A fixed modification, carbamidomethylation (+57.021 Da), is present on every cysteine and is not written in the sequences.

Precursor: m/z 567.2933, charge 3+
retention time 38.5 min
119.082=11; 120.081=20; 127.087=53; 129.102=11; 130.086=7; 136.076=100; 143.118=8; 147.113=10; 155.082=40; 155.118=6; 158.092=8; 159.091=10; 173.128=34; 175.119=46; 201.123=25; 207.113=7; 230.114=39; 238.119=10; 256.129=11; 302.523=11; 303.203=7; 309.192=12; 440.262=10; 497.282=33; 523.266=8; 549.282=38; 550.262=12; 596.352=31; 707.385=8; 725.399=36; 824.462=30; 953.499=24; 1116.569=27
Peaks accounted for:
127.087: a(2)
129.102: y(1)-H2O
130.086: y(1)-NH3
136.076: immonium Y
147.113: y(1)
155.082: b(2)
173.128: int. TV-CO
201.123: int. TV
230.114: int. TQ
238.119: b(3)-H2O
256.129: b(3)
303.203: y(3)
440.262: y(4)
497.282: y(5)
596.352: y(6)
707.385: y(7)-H2O
725.399: y(7)
824.462: y(8)
953.499: y(9)
1116.569: y(10)
Plausible peptides:
* GPTVTQYEVEVGHGVK (0.99)
PTMs: none
Calculated mass: 1698.8577 Da
Mass error: +0.2 ppm
Matched intensity: 74%
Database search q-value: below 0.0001
Neutral mass: 1698.858 Da
Stretches of unproven order: G1-P2, V4-Q6, G14-V15

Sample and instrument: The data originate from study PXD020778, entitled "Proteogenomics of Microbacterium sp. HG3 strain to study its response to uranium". The sample under study is from Microbacterium sp. The sample: strain: HG3. Digestion of the proteins employed trypsin. Tandem mass spectra were obtained on Q Exactive HF.